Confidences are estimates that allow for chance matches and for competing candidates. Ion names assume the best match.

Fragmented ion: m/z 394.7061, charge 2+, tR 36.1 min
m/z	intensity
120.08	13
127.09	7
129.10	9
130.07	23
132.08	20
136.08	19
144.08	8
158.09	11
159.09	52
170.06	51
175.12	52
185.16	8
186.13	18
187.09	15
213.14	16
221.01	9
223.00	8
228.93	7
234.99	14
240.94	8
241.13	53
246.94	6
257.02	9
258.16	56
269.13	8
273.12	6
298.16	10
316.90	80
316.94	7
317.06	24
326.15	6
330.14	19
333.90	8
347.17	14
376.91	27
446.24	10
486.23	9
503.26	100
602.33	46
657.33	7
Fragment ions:
| m/z | ion |
|---|---|
| 158.09 | y1-NH3 |
| 159.09 | W immonium |
| 175.12 | y1 |
| 258.16 | a2 |
| 273.12 | y2-NH3 |
| 330.14 | y3-NH3 |
| 347.17 | y3 |
| 446.24 | y4 |
| 486.23 | y5-NH3 |
| 503.26 | y5 |
| 602.33 | y6 |
Putative IDs:
  WVGVGDR, probability 99%
Modifications: none; Calculated monoisotopic mass: 787.3977 Da; Precursor mass error: -0.1 ppm; Intensity explained: 43%; Bonds covered: 5 of 6; Organism: Salpingoeca rosetta; Observed mass: 787.398 Da; Order not shown by the fragments: G5-D6

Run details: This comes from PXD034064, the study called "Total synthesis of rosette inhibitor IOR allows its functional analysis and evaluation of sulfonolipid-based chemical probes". The study examines the function and protein binding partners of the bacterial sulfonolipid IOR-1A, an inhibitor of rosette formation in the choanoflagellate Salpingoeca rosetta. Synthetic photoaffinity IOR probes were applied to live cells or lysates of S. rosetta and of the bacteria Algoriphagus machipongonensis and Echinicola pacifica. After UV crosslinking, probe-bound proteins were enriched and identified by chemical proteomics. The enzyme used for digestion was trypsin.